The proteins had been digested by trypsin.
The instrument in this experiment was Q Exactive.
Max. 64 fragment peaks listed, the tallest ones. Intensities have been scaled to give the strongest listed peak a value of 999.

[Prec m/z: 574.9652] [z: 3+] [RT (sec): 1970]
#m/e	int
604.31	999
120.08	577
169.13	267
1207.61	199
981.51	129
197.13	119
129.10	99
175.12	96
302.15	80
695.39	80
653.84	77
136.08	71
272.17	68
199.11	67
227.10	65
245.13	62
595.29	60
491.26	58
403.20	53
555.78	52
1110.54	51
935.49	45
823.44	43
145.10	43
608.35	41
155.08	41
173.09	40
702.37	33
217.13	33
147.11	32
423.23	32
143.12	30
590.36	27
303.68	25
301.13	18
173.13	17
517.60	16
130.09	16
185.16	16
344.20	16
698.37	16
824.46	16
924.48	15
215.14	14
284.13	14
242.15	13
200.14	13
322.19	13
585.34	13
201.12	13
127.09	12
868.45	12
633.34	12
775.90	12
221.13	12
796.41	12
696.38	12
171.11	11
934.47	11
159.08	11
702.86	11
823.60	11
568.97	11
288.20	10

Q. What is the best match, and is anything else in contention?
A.
* ATFPVPEGTQSGKTFR - firm, 99%

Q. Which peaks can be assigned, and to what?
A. 175.12 -> y1+, 322.19 -> y2+, 423.23 -> y3+, 608.35 -> y5+, 695.39 -> y6+, 823.44 -> y7+, 924.48 -> y8+, 981.51 -> y9+, 491.26 -> y9++, 1110.54 -> y10+, 555.78 -> y10++, 1207.61 -> y11+, 604.31 -> y11++, 653.84 -> y12++, 702.37 -> y13++, 775.90 -> y14++, 517.60 -> y14+++, 173.09 -> b2+, 595.29 -> y11-H2O++, 155.08 -> b2-H2O+, 302.15 -> b3-H2O+, 145.10 -> a2+, 159.08 -> int(GT), 169.13 -> int(PV-CO), 197.13 -> int(PV), 199.11 -> int(PE-CO), 217.13 -> int(FP-CO), 227.10 -> int(PE), 245.13 -> int(FP), 284.13 -> int(PEG), 344.20 -> int(FPV), 120.08 -> imm(F)